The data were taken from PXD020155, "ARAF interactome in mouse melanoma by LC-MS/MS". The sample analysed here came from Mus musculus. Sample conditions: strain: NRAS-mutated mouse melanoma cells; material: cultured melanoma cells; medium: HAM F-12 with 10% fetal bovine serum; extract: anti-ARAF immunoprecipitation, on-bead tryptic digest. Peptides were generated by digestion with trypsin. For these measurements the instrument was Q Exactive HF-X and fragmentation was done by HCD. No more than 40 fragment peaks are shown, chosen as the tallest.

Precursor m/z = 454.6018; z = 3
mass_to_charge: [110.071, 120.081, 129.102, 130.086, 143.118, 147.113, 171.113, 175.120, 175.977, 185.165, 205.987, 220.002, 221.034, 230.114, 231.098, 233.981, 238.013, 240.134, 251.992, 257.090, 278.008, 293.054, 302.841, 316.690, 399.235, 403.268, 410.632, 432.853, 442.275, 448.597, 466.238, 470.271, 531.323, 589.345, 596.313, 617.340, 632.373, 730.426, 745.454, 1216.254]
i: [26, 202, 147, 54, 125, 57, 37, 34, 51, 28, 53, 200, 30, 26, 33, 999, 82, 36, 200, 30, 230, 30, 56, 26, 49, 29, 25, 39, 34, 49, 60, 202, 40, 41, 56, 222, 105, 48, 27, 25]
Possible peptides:
1. RLEAFLTQKQK (very strong)
Mods: none | Formula: C61H104N18O17 | Monoisotopic mass: 1360.7827 Da | Error: +0.7 ppm | Share of listed intensity explained: 35% | Precursor neutral mass: 1360.784 Da
Peak identities:
m/z 120.081: imm(F)
m/z 129.102: y1-H2O
m/z 130.086: y1-NH3
m/z 147.113: y1
m/z 316.690: y5^2
m/z 399.235: b3
m/z 403.268: y3
m/z 442.275: a4
m/z 448.597: prec-H2O^3
m/z 470.271: b4
m/z 531.323: y4
m/z 589.345: a5
m/z 617.340: b5
m/z 632.373: y5
m/z 730.426: b6
m/z 745.454: y6